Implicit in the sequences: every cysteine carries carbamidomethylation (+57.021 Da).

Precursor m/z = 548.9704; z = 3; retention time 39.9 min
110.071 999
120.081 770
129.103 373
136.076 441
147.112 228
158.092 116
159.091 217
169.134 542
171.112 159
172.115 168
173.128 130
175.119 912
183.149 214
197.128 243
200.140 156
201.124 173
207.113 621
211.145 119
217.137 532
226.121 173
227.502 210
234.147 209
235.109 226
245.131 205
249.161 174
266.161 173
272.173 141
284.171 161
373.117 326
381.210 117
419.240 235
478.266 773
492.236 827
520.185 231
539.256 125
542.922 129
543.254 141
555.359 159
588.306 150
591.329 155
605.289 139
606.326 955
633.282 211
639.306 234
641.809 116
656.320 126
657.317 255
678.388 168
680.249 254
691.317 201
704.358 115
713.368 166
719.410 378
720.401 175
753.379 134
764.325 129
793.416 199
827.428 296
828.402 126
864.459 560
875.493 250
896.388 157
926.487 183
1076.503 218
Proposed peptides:
#1 [Acetyl]-SSKPQSIGVIGAPFSK - 0.99
PTMs: acetylation on the N-terminus
Monoisotopic mass: 1643.8883 Da
Explained intensity: 30%
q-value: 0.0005
Source protein: Arginase-1 (ARG1, Q2KJ64)
Protein's organism: Bos taurus
Measured neutral mass: 1643.889 Da
Order not fixed by the main ion series: S1-S6, G11-A12
Fragment assignments: 120.08 = imm. F, 129.10 = y1-H2O, 147.11 = y1, 234.15 = y2, 381.21 = y3, 478.27 = y4, 588.31 = y6-H2O, 606.33 = y6, 639.31 = b6-H2O, 657.32 = b6, 719.41 = y7, 753.38 = b7-NH3, 827.43 = b8, 875.49 = y9, 926.49 = b9

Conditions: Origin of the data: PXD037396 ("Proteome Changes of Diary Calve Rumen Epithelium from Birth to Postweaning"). The sample comes from Bos taurus. Rumen epithelium ground in liquid nitrogen, lysed in urea buffer, reduced, alkylated, acetone precipitated, trypsin digested and C18 desalted. Label-free nanoLC-MS/MS on a C18 column with a Q Exactive HF, data-dependent top-40 HCD. Sample details: strain: Holstein; material: rumen epithelium. Proteins were digested with trypsin. Spectra from Q Exactive HF, fragmentation method HCD.